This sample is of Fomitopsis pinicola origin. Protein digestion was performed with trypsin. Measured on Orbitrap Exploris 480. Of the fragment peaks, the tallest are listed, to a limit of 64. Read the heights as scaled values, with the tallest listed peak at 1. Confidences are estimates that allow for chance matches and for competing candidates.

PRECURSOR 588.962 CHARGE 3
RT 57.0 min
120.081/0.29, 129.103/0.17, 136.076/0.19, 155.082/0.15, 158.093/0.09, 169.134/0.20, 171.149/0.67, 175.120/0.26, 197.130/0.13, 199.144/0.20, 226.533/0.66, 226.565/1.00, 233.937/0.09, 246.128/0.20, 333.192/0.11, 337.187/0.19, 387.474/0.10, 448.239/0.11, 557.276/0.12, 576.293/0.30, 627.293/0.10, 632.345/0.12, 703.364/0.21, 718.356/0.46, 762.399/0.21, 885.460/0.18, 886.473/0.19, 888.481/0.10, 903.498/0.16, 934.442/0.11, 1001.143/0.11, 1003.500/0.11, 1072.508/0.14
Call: IARDFDIGDSVQC[Carbamidomethyl]LR
Probability correct: 90%
PTMs: carbamidomethylation on C13
Calculated mass: 1763.8625 Da
Backbone bonds with an ion: 6 of 14
Observed mass: 1763.864 Da
Order not shown by the fragments: I1-D6, G8-D9, S10-V11, C13-L14
What each peak is: imm(F) at 120.081, y1-17 at 158.093, y1 at 175.120, y3 at 448.239, y4 at 576.293, b6 at 718.356, y6 at 762.399, y8 at 934.442, b9 at 1003.500, b10-18 at 1072.508